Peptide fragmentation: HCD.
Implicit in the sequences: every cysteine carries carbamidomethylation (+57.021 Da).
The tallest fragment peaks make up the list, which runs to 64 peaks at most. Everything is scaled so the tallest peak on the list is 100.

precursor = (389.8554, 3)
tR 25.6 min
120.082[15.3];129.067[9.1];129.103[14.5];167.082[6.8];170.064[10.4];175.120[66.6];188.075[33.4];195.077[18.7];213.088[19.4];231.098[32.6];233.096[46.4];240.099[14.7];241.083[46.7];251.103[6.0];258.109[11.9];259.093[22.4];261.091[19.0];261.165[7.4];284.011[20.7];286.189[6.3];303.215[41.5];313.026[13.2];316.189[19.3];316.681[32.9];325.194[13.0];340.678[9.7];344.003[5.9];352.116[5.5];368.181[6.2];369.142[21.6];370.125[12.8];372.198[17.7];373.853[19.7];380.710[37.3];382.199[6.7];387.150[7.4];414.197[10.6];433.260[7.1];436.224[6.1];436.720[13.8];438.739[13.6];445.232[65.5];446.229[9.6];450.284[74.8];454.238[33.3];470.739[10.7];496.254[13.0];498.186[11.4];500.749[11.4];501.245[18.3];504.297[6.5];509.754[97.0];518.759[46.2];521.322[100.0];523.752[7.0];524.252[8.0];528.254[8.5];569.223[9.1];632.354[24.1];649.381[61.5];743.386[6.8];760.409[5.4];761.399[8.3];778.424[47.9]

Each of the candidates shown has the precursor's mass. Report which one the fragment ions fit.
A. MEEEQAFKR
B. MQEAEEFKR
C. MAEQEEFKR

Candidate A: MEEEQAFKR. Per candidate, the matched b and y ions number 11 for A, 4 for B and 4 for C.

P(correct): 99%
Ions assigned: [(120.082, "immonium F"), (175.120, "y1"), (231.098, "int EE-CO"), (233.096, "a2"), (240.099, "int EQ-H2O"), (241.083, "int EE-H2O"), (258.109, "int EQ"), (259.093, "int EE"), (261.091, "b2"), (261.165, "y4++"), (286.189, "y2-NH3"), (303.215, "y2"), (316.681, "y5-NH3++"), (325.194, "y5++"), (369.142, "int EEQ-H2O"), (380.710, "y6-H2O++"), (387.150, "int EEQ"), (433.260, "y3-NH3"), (445.232, "y7-H2O++"), (450.284, "y3"), (454.238, "y7++"), (504.297, "y4-NH3"), (509.754, "y8-H2O++"), (518.759, "y8++"), (521.322, "y4"), (632.354, "y5-NH3"), (649.381, "y5"), (760.409, "y6-H2O"), (761.399, "y6-NH3"), (778.424, "y6")]